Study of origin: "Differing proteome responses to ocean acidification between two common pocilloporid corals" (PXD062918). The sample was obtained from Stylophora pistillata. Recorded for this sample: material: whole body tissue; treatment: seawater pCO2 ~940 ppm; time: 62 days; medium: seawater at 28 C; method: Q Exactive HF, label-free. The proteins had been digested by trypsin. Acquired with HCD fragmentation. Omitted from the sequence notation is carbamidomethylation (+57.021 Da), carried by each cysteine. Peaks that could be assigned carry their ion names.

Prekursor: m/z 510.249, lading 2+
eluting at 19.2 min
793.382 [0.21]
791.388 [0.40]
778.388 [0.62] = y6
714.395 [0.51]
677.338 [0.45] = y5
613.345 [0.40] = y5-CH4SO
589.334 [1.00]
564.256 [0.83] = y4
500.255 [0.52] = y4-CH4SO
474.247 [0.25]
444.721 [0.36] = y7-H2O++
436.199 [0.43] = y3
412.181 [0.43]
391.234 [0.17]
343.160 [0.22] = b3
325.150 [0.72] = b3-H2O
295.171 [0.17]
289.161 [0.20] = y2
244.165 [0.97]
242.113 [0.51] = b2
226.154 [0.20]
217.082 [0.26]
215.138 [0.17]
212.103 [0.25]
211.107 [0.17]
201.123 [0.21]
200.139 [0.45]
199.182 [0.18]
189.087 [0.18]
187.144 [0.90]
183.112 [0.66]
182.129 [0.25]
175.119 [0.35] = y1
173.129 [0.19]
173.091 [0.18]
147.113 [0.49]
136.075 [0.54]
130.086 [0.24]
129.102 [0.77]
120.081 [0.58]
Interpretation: [+42.0106]-AQTLQM[+15.9949]NR
Conf.: 99%
PTMs: acetylation on the N-terminus and oxidation on M6
Formula: C40H70N14O15S
Monoisotopic mass: 1018.4866 Da
Bond coverage: 6 of 7
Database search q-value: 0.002
Protein match: Staphylococcal nuclease domain-containing protein 1 (AWC38_SpisGene4978, A0A2B4SLK2)
Organism: Stylophora pistillata
Order not shown by the fragments: A1-Q2